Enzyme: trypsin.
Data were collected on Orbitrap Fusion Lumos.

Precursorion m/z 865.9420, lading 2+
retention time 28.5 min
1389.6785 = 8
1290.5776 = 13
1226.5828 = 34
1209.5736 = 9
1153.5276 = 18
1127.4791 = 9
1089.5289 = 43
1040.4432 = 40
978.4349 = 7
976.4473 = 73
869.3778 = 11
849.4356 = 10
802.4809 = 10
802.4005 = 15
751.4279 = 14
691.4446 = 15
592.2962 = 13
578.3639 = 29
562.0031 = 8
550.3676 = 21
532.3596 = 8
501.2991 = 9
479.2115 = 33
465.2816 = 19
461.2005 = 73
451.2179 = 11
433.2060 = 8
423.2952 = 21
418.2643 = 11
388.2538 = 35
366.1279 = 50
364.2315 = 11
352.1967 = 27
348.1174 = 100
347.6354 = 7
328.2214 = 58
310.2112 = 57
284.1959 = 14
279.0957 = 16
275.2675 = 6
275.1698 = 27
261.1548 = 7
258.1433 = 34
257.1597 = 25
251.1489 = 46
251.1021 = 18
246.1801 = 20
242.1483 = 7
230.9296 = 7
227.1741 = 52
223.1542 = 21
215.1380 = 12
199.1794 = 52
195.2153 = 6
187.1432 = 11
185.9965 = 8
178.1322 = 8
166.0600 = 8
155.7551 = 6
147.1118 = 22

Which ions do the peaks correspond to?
[(147.1118, "y1+ +K"), (246.1801, "y2+ +V"), (418.2643, "y4+ +TA"), (869.3778, "y8+"), (1040.4432, "y10+ +GN"), (1153.5276, "y11+ +L"), (1290.5776, "y12+ +H"), (227.1741, "b2+ +II"), (328.2214, "b3+ +T"), (578.3639, "b5+ +IH"), (691.4446, "b6+ +L"), (501.2991, "y5-CH4SO+"), (976.4473, "y10-CH4SO+"), (1089.5289, "y11-CH4SO+"), (1226.5828, "y12-CH4SO+"), (310.2112, "b3-H2O+"), (423.2952, "b4-H2O+"), (199.1794, "a2+"), (550.3676, "a5+"), (352.1967, "internal TIH"), (364.2315, "internal IHL"), (465.2816, "internal ITIH")]

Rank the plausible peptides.
IITIHLGNGC[+57.0215]SM[+15.9949]TAVK [99%]

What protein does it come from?
Acetate kinase (ackA, A5FE24), residues 200 to 215.

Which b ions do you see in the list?
b2, b3, b5 and b6.

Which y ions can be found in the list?
y1, y2, y4, y8, y10, y11 and y12.